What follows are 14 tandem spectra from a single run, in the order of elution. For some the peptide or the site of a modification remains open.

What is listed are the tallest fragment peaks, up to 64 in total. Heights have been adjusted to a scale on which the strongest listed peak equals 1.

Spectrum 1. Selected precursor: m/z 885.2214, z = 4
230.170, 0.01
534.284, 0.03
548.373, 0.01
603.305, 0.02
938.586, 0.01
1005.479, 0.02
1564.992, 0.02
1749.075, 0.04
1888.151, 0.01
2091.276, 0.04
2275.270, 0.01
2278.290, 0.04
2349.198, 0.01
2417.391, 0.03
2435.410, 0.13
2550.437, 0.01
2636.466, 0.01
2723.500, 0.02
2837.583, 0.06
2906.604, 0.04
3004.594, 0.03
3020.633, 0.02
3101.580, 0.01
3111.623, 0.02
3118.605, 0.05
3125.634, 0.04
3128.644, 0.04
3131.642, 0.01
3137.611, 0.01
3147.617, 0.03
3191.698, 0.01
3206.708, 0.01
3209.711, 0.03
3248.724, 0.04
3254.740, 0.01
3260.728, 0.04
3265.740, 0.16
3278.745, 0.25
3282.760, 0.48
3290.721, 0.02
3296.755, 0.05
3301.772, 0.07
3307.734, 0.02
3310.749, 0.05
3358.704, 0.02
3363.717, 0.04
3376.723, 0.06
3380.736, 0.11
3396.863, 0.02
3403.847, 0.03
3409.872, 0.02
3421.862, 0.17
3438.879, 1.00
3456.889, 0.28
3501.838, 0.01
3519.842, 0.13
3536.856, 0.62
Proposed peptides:
1. [TMTpro]-NDS[Phospho]LSSDQSESVRPSPPK[TMTpro]PHRPK[TMTpro] (0.75)
2. [TMTpro]-NDSLS[Phospho]SDQSESVRPSPPK[TMTpro]PHRPK[TMTpro] (0.10)
3. [TMTpro]-NDSLSS[Phospho]DQSESVRPSPPK[TMTpro]PHRPK[TMTpro] (0.05)
Fragment matches (best match): 534.28 b2, 548.37 y2, 603.31 b3-H3PO4, 938.59 y5, 1005.48 b7-H3PO4, 1564.99 y8, 1749.08 y10, 1888.15 y11-NH3, 2091.28 y13, 2417.39 y16-H2O, 2435.41 y16, 2550.44 y17, 2837.58 y20, 2906.60 y21-H3PO4, 3004.59 y21, 3101.58 y22-H2O

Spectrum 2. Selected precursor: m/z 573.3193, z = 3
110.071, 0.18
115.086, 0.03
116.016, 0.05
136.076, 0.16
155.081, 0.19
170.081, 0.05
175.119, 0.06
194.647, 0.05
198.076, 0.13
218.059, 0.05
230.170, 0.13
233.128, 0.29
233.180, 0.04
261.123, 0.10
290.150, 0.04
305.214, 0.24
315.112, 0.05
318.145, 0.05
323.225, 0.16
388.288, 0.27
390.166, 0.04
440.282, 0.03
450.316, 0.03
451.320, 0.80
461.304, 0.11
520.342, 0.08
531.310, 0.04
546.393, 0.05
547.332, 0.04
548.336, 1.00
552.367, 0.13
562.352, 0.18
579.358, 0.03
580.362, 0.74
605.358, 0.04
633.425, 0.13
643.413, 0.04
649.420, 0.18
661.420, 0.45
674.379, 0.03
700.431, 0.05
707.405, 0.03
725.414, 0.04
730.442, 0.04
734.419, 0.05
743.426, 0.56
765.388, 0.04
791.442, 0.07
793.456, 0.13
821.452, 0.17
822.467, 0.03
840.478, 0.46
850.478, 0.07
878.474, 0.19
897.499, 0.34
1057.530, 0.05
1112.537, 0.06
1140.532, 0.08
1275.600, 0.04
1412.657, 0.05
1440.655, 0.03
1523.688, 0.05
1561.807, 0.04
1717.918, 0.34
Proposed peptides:
1. DK[TMTpro]LC[Carbamidomethyl]GPYEK[TMTpro] (0.99)
Fragment matches: 136.08 imm Y, 155.08 GP internal, 218.06 C[Carbamidomethyl]G internal, 233.13 PY-CO internal, 261.12 PY internal, 305.21 cleaved tag, 315.11 C[Carbamidomethyl]GP internal, 318.15 GPY internal, 390.17 PYE internal, 451.32 y1, 520.34 a2, 531.31 b2-NH3, 546.39 K[TMTpro]L internal, 548.34 b2, 562.35 y2-H2O, 580.36 y2, 633.43 a3, 643.41 b3-H2O, 661.42 b3, 725.41 y3-H2O, 743.43 y3, 793.46 y8-NH3^2, 821.45 b4, 822.47 y4-H2O, 840.48 y4, 850.48 a5, 878.47 b5, 897.50 y5, 1057.53 y6

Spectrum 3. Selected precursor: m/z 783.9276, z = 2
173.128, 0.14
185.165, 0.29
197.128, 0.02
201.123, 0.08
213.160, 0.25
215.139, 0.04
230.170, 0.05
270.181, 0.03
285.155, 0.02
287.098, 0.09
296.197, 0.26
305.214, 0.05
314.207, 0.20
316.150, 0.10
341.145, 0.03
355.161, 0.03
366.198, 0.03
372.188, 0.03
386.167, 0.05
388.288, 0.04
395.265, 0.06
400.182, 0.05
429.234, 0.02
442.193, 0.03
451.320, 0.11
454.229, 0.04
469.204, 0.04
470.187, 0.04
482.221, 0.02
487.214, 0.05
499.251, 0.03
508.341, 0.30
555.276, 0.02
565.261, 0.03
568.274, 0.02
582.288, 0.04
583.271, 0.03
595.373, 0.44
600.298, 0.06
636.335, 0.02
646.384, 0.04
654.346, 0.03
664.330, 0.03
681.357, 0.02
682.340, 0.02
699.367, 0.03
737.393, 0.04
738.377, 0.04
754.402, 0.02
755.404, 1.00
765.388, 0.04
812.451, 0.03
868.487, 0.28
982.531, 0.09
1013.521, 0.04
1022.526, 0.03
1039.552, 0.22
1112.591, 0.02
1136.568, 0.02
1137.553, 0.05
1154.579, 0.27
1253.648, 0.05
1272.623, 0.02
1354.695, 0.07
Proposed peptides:
1. VITVDGNIC[Carbamidomethyl]SGK[TMTpro] (0.99)
Fragment matches: 173.13 TV-CO internal, 185.17 a2, 197.13 IT-H2O internal, 201.12 TV internal, 213.16 b2, 215.14 IT internal, 285.16 GNI internal, 287.10 DGN internal, 296.20 b3-H2O, 305.21 cleaved tag, 314.21 b3, 316.15 TVD internal, 386.17 VDGN internal, 395.27 b4-H2O, 400.18 DGNI internal, 429.23 ITVD internal, 451.32 y1, 508.34 y2, 595.37 y3, 681.36 b7-H2O, 682.34 b7-NH3, 699.37 b7, 737.39 y4-H2O, 738.38 y4-NH3, 755.40 y4, 812.45 b8, 868.49 y5, 982.53 y6, 1022.53 y7-NH3, 1039.55 y7, 1136.57 y8-H2O, 1137.55 y8-NH3, 1154.58 y8, 1253.65 y9, 1354.70 y10

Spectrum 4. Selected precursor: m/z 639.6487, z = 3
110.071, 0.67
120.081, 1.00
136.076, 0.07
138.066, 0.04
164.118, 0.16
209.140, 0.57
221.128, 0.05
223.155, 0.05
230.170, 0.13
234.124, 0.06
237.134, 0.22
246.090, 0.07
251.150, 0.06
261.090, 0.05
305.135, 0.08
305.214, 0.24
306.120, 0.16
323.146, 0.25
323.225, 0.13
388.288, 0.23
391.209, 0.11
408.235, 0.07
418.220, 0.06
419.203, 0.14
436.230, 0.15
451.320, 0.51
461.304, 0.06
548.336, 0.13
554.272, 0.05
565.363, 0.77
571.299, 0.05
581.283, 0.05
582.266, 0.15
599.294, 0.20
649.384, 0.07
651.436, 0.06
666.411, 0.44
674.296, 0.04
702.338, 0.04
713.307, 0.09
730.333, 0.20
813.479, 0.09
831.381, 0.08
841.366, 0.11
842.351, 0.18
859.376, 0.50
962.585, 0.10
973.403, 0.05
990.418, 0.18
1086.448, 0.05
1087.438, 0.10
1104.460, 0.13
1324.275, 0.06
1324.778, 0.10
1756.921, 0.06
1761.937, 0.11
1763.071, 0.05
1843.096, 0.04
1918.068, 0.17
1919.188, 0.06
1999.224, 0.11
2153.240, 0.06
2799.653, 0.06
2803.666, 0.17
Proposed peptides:
1. QGHIYMEMNFTNK[TMTpro] (0.99)
Fragment matches: 110.07 imm H, 120.08 imm F, 136.08 imm Y, 223.16 HI-CO internal, 246.09 MN internal, 251.15 HI internal, 261.09 ME internal, 305.14 b3-H2O, 305.21 cleaved tag, 306.12 b3-NH3, 323.15 b3, 408.24 a4, 418.22 b4-H2O, 419.20 b4-NH3, 436.23 b4, 451.32 y1, 548.34 y2-NH3, 565.36 y2, 571.30 a5, 581.28 b5-H2O, 582.27 b5-NH3, 599.29 b5, 649.38 y3-NH3, 666.41 y3, 702.34 a6, 713.31 b6-NH3, 730.33 b6, 813.48 y4, 831.38 a7, 841.37 b7-H2O, 842.35 b7-NH3, 859.38 b7, 990.42 b8, 1086.45 b9-H2O, 1087.44 b9-NH3, 1104.46 b9

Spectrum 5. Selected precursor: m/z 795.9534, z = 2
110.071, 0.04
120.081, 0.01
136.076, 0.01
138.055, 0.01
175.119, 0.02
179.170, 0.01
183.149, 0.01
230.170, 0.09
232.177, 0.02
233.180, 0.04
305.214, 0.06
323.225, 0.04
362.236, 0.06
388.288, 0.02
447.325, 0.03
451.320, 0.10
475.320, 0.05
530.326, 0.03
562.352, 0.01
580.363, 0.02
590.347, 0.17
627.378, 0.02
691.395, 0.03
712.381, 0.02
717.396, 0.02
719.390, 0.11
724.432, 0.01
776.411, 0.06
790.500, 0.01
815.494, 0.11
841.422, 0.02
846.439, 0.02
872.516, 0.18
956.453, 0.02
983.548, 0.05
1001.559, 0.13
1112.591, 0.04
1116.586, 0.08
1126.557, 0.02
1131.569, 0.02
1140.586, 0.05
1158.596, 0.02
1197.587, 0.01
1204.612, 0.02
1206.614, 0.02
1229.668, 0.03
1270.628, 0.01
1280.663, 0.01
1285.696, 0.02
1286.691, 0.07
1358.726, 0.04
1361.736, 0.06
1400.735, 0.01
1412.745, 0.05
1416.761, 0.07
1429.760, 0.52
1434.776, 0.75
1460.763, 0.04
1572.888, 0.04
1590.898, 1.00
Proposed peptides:
1. [TMTpro]-GIDEGPN[Ammonia-loss]GLK[TMTpro] (0.70)
2. something else (0.30)
Fragment matches: 305.21 cleaved tag, 362.24 b1, 447.33 a2, 451.32 y1, 475.32 b2, 562.35 a3, 590.35 b3, 691.40 a4, 719.39 b4, 776.41 b5, 815.49 y5, 872.52 y6, 983.55 y7-H2O, 1001.56 y7, 1112.59 a9, 1116.59 y8, 1140.59 b9, 1229.67 y9, 1590.90 parent

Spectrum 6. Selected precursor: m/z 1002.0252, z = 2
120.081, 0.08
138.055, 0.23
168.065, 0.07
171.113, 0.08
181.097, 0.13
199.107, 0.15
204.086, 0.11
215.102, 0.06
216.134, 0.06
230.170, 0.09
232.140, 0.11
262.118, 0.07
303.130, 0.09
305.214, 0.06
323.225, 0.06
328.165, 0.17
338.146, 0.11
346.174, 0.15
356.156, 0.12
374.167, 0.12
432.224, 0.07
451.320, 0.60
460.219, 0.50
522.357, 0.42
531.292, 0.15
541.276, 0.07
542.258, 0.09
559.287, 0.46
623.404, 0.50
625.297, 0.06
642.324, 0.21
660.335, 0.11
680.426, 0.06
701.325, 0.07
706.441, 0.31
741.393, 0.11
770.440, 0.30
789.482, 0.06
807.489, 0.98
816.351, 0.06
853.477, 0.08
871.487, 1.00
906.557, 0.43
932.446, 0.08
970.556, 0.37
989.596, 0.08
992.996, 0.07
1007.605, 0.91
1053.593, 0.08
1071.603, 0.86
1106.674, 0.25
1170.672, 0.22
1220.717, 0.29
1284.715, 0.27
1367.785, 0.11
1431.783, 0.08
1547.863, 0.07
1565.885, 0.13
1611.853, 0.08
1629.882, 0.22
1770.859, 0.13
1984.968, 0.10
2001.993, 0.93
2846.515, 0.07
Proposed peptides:
1. STGGAPTFNVTVTM[Oxidation]TAK[TMTpro] (0.99)
Fragment matches: 120.08 imm F, 171.11 PT-CO internal, 181.10 PT-H2O internal, 199.11 PT internal, 262.12 FN internal, 303.13 b4, 305.21 cleaved tag, 346.17 a5, 356.16 b5-H2O, 374.17 b5, 451.32 y1, 460.22 PTFN internal, 522.36 y2, 559.29 PTFNV internal, 623.40 y3, 660.34 PTFNVT internal, 701.33 b8-H2O, 706.44 y4-CH4SO, 770.44 y4, 807.49 y5-CH4SO, 816.35 b9-NH3, 853.48 y5-H2O, 871.49 y5, 906.56 y6-CH4SO, 932.45 b10, 970.56 y6, 1007.61 y7-CH4SO, 1053.59 y7-H2O, 1071.60 y7, 1106.67 y8-CH4SO, 1170.67 y8, 1220.72 y9-CH4SO, 1284.72 y9, 1367.79 y10-CH4SO, 1431.78 y10, 1565.89 y12-CH4SO, 1629.88 y12

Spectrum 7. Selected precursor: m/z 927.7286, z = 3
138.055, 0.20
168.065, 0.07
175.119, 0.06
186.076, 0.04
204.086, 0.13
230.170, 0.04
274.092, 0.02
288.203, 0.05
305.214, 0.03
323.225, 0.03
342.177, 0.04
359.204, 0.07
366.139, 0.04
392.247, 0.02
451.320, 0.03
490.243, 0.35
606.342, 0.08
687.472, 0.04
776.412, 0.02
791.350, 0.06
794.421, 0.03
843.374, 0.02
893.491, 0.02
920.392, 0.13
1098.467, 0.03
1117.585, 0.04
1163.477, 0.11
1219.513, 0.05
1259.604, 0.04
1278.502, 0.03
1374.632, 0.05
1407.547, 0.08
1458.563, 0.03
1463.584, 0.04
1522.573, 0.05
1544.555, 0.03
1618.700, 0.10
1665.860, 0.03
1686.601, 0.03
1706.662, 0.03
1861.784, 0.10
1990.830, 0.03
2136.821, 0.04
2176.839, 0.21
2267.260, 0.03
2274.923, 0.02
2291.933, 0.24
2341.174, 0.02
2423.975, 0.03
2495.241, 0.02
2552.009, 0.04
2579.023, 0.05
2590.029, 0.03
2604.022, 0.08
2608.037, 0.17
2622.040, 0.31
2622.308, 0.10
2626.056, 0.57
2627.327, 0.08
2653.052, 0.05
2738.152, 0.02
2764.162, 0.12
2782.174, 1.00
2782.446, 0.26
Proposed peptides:
1. [TMTpro]-SVDTSVQTDDEDQDEWDMPSR plus a sodium ion in place of a proton (+21.982 Da), site not determined (0.90)
Fragment matches: 175.12 y1, 305.21 cleaved tag, 342.18 y3-NH3, 359.20 y3, 392.25 b1, 490.24 y4, 606.34 b3, 776.41 b5-H2O, 791.35 y6, 794.42 b5, 893.49 b6, 920.39 y7, 1163.48 y9, 1259.60 b9, 1278.50 y10, 1374.63 b10, 1407.55 y11, 1522.57 y12, 1618.70 b12, 1861.78 b14, 1990.83 b15, 2274.92 b17-NH3, 2291.93 b17, 2590.03 b20-NH3

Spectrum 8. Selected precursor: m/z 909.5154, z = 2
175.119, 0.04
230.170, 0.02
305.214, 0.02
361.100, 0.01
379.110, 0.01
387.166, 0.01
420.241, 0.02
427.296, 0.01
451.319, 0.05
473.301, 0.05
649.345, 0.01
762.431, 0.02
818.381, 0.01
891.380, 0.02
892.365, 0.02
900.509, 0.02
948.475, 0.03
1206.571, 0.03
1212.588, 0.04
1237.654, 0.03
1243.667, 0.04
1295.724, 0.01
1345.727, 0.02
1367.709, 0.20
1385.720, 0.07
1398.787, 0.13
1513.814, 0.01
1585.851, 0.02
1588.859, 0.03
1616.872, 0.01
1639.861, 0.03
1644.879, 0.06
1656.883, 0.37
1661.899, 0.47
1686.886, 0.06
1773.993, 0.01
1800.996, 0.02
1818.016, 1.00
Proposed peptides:
1. [TMTpro]-DTQLQQIVDK[TMTpro], carrying a sodium ion in place of a proton (+21.982 Da) at an undetermined site (0.35)
2. something else (0.65)
Fragment matches: 305.21 cleaved tag, 420.24 b1, 451.32 y1, 649.35 b3, 762.43 b4, 900.51 parent-H2O^2, 1367.71 b9, 1398.79 y9, 1818.02 parent

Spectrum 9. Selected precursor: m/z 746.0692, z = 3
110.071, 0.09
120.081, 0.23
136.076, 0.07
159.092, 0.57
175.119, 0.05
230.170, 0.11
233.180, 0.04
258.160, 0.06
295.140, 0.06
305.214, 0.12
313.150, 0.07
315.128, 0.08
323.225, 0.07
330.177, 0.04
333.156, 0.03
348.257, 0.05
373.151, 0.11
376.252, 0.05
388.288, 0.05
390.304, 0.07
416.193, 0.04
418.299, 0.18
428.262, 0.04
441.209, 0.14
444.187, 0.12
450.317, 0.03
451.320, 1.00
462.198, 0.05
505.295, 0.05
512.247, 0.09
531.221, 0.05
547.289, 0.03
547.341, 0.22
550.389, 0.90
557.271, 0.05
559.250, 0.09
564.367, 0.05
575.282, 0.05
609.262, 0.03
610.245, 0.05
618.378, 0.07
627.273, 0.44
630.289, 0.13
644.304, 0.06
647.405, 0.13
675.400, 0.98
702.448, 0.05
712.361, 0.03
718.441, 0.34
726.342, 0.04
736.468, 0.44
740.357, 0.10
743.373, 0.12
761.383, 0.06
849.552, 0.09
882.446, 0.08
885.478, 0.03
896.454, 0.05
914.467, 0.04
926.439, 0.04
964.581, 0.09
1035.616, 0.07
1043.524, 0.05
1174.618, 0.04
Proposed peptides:
1. EGFGALSVPSQQADLWVK[TMTpro] (0.99)
Fragment matches: 120.08 imm F, 159.09 imm W, 295.14 PSQ-H2O internal, 305.21 cleaved tag, 313.15 PSQ internal, 315.13 QAD internal, 333.16 GFGA internal, 373.15 b4-H2O, 441.21 PSQQ internal, 444.19 b5-H2O, 451.32 y1, 462.20 b5, 512.25 PSQQA internal, 547.29 a6, 550.39 y2, 557.27 b6-H2O, 575.28 b6, 627.27 PSQQAD internal, 644.30 b7-H2O, 736.47 y3, 743.37 b8-H2O, 761.38 b8, 849.55 y4, 964.58 y5, 1035.62 y6

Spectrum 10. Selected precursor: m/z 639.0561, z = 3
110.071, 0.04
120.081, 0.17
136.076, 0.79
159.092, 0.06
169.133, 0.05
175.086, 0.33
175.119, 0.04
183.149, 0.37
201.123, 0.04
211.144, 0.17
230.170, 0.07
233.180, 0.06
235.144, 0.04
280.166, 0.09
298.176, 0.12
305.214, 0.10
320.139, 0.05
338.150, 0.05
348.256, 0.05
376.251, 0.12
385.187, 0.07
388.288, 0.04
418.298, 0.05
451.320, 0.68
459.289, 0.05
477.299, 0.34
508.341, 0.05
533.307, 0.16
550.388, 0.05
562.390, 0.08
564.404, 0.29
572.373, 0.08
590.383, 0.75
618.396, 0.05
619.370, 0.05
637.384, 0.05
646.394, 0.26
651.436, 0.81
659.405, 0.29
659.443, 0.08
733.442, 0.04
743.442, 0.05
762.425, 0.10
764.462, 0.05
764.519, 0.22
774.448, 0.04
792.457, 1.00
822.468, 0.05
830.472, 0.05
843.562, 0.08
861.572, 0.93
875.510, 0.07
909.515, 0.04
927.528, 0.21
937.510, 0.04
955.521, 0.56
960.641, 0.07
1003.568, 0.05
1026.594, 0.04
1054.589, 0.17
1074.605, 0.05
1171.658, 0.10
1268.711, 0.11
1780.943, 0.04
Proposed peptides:
1. [TMTpro]-ATLW[Oxidation]YVPLSLK[TMTpro] (0.90)
Fragment matches: 136.08 imm Y, 159.09 imm W, 183.15 PL-CO internal, 201.12 LS internal, 211.14 PL internal, 280.17 PLS-H2O internal, 298.18 PLS internal, 305.21 cleaved tag, 348.26 a1, 376.25 b1, 451.32 y1, 459.29 b2-H2O, 477.30 b2, 562.39 a3, 564.40 y2, 572.37 b3-H2O, 590.38 b3, 651.44 y3, 764.46 a4, 764.52 y4, 774.45 b4-H2O, 792.46 b4, 843.56 y5-H2O, 861.57 y5, 927.53 a5, 937.51 b5-H2O, 955.52 b5, 960.64 y6, 1026.59 a6, 1054.59 b6

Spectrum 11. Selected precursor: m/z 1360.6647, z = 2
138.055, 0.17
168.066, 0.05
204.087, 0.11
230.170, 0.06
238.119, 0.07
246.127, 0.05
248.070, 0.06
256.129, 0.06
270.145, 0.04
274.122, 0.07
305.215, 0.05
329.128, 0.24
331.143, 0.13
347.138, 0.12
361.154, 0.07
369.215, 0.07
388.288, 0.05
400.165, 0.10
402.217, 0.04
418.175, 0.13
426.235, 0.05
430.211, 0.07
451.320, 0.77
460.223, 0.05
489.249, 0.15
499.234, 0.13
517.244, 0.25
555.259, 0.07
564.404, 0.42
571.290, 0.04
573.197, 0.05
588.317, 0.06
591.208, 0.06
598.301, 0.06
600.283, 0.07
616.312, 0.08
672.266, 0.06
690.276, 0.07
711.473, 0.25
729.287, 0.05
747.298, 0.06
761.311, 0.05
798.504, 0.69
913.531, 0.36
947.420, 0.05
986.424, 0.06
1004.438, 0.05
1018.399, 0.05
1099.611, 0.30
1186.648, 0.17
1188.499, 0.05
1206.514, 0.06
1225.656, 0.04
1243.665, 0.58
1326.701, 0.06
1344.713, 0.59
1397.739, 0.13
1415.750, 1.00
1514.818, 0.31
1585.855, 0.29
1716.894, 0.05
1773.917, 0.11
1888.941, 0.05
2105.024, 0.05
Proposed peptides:
1. VSC[Carbamidomethyl]LGVTDDGMAVATGSWDSFLK[TMTpro] (0.99)
Fragment matches: 246.13 C[Carbamidomethyl]L-CO internal, 248.07 SC[Carbamidomethyl] internal, 274.12 C[Carbamidomethyl]L internal, 305.22 cleaved tag, 329.13 b3-H2O, 331.14 C[Carbamidomethyl]LG internal, 347.14 b3, 361.15 SC[Carbamidomethyl]L internal, 418.18 SC[Carbamidomethyl]LG internal, 430.21 C[Carbamidomethyl]LGV internal, 451.32 y1, 460.22 b4, 489.25 a5, 499.23 b5-H2O, 517.24 b5, 564.40 y2, 588.32 a6, 598.30 b6-H2O, 616.31 b6, 711.47 y3, 798.50 y4, 913.53 y5, 947.42 b9, 986.42 b10-H2O, 1004.44 b10, 1099.61 y6, 1186.65 y7, 1188.50 b12-H2O, 1206.51 b12, 1225.66 y8-H2O, 1243.67 y8, 1326.70 y9-H2O, 1344.71 y9, 1397.74 y10-H2O, 1415.75 y10, 1514.82 y11, 1585.86 y12, 1716.89 y13, 1773.92 y14, 1888.94 y15, 2105.02 y17

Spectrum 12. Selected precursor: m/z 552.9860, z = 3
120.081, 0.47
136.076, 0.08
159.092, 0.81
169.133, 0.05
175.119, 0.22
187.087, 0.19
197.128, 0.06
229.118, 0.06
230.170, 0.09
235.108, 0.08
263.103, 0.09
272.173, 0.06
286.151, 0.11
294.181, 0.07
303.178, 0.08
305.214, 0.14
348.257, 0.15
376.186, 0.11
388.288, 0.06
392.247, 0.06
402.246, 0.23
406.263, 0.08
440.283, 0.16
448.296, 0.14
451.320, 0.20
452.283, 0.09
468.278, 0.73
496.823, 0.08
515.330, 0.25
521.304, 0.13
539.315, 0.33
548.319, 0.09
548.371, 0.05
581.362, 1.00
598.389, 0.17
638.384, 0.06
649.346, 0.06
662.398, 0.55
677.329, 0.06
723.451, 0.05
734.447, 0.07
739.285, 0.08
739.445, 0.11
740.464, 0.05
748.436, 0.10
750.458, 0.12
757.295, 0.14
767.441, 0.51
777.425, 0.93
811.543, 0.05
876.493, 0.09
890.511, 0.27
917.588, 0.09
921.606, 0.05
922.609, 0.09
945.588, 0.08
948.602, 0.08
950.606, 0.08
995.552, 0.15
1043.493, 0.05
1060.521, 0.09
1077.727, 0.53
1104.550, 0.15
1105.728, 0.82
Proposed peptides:
1. [TMTpro]-YIWIDFLVQR (0.99)
Fragment matches: 120.08 imm F, 136.08 imm Y, 159.09 imm W, 175.12 y1, 229.12 ID internal, 235.11 DF-CO internal, 263.10 DF internal, 286.15 y2-NH3, 303.18 y2, 305.21 cleaved tag, 376.19 IDF internal, 402.25 y3, 440.28 a1, 468.28 b1, 515.33 y4, 581.36 b2, 662.40 y5, 739.45 a3, 767.44 b3, 777.43 y6, 890.51 y7, 995.55 b5

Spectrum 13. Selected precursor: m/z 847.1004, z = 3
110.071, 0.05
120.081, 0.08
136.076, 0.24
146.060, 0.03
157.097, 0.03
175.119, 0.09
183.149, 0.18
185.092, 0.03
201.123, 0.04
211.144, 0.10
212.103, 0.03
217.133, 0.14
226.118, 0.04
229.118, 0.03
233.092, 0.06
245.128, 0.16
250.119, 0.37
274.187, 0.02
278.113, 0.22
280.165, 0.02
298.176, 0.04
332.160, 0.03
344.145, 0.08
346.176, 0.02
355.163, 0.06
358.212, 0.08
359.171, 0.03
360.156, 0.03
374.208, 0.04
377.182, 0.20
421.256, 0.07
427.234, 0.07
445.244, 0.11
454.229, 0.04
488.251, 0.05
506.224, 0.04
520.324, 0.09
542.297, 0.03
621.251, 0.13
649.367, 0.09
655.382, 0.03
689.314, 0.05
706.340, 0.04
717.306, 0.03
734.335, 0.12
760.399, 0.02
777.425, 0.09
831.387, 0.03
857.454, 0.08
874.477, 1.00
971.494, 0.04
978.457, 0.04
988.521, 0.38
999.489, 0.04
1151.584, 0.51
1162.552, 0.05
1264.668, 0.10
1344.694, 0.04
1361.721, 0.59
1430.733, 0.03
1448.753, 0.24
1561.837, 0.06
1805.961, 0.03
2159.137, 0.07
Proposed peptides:
1. NYVEDIPFLSPIYNPQEVFVR (0.99)
Fragment matches: 120.08 imm F, 136.08 imm Y, 157.10 SP-CO internal, 175.12 y1, 183.15 IP-CO internal, 185.09 SP internal, 201.12 LS internal, 211.14 IP internal, 212.10 NP internal, 217.13 PF-CO internal, 226.12 PQ internal, 229.12 VE internal, 245.13 PF internal, 250.12 a2, 274.19 y2, 278.11 b2, 280.17 LSP-H2O internal, 298.18 LSP internal, 344.15 VED internal, 355.16 PQE internal, 358.21 IPF internal, 359.17 b3-H2O, 360.16 b3-NH3, 374.21 PIY internal, 377.18 b3, 421.26 y3, 445.24 PFLS internal, 454.23 PQEV internal, 488.25 PIYN internal, 506.22 b4, 520.32 y4, 542.30 PFLSP internal, 621.25 b5, 649.37 y5, 655.38 PFLSPI internal, 706.34 a6, 717.31 b6-NH3, 734.34 b6, 760.40 y6-NH3, 777.43 y6, 831.39 b7, 857.45 y7-NH3, 874.48 y7, 971.49 y8-NH3, 978.46 b8, 988.52 y8, 1151.58 y9, 1264.67 y10, 1344.69 y11-NH3, 1361.72 y11, 1430.73 y12-H2O, 1448.75 y12, 1561.84 y13, 1805.96 y15

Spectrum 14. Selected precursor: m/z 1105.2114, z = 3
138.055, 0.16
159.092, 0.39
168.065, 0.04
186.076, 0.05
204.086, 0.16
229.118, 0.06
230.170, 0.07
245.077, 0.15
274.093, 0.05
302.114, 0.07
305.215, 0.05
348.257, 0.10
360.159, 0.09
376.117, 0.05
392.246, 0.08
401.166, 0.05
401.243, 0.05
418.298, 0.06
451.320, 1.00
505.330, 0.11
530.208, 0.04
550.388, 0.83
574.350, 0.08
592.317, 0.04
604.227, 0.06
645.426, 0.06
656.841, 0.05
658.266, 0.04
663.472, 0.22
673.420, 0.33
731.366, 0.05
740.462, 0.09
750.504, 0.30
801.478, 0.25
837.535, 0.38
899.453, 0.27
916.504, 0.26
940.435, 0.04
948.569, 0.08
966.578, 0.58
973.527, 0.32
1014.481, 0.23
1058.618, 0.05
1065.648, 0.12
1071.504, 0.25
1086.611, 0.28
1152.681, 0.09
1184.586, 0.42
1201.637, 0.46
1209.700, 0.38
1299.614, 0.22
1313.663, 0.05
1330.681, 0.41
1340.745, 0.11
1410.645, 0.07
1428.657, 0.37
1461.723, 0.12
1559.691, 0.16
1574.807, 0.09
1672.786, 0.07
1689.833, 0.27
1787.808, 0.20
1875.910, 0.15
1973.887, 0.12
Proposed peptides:
1. [TMTpro]-SLS[Phospho]VQDGLDEMLDWMGSVESSLVK[TMTpro] (0.98)
Fragment matches: 159.09 imm W, 229.12 LD internal, 245.08 DE internal, 302.11 DW internal, 305.22 cleaved tag, 360.16 MLD internal, 376.12 DEM internal, 392.25 b1, 401.17 DGLD internal, 451.32 y1, 505.33 b2, 550.39 y2, 574.35 b3-H3PO4, 663.47 y3, 673.42 b4-H3PO4, 750.50 y4, 801.48 b5-H3PO4, 837.54 y5, 899.45 b5, 916.50 b6-H3PO4, 948.57 y6-H2O, 966.58 y6, 973.53 b7-H3PO4, 1014.48 b6, 1065.65 y7, 1071.50 b7, 1086.61 b8-H3PO4, 1152.68 y8, 1184.59 b8, 1201.64 b9-H3PO4, 1209.70 y9, 1299.61 b9, 1330.68 b10-H3PO4, 1340.75 y10, 1410.65 b10-H2O, 1428.66 b10, 1559.69 b11, 1574.81 b12-H3PO4, 1672.79 b12, 1689.83 b13-H3PO4, 1787.81 b13, 1875.91 b14-H3PO4, 1973.89 b14

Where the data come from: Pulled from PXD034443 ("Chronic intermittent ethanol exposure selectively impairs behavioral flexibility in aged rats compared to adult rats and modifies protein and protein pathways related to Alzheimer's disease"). The sample derives from Rattus norvegicus. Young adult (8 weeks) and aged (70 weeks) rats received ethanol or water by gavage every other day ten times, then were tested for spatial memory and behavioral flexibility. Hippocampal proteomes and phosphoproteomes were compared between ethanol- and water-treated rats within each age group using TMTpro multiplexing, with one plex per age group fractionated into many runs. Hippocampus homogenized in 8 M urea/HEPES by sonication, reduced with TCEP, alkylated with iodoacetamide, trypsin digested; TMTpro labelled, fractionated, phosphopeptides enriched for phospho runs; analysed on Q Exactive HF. Recorded for this sample: material: hippocampus; time: young adult (8 weeks old at start); tmt mix: ethanol gavage and water gavage rats; fraction: 23. Digestion protease: trypsin. Spectrometer: Q Exactive HF.